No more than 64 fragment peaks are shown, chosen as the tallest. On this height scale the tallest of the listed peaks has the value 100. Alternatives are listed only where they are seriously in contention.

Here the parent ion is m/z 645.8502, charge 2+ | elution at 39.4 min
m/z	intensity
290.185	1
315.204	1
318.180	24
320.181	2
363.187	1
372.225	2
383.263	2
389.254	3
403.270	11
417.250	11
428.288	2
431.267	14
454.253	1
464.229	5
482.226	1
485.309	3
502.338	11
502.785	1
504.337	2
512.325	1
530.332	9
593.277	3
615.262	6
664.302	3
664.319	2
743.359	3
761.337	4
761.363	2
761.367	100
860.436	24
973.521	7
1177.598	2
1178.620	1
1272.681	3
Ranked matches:
1. LGFLVPAETTDK 0.99
Mods: none | Chemical formula: C59H95N13O19 | Calculated mass: 1289.6867 Da | Explained intensity: 87% | Bond coverage: 8 of 11 | From protein: DNA topoisomerase 4 subunit A (parC, O54478) | Position in protein: 560-571 | Organism: Caulobacter vibrioides
Fragment matches:
290.185	1	a3
315.204	1	?
318.180	24	b3
320.181	2	?
363.187	1	y3
372.225	2	?
383.263	2	?
389.254	3	?
403.270	11	a4
417.250	11	GFLV internal
428.288	2	?
431.267	14	b4
454.253	1	?
464.229	5	y4
482.226	1	?
485.309	3	?
502.338	11	a5
502.785	1	?
504.337	2	?
512.325	1	b5-H2O
530.332	9	b5
593.277	3	y5
615.262	6	PAETTD internal
664.302	3	?
664.319	2	y6
743.359	3	y7-H2O
761.337	4	?
761.363	2	?
761.367	100	y7
860.436	24	y8
973.521	7	y9
1177.598	2	y11
1178.620	1	?
1272.681	3	?

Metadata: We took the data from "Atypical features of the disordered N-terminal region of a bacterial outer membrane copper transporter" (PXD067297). Source species: Caulobacter vibrioides NA1000. Protease for the digest: trypsin. Acquisition was done on timsTOF Pro.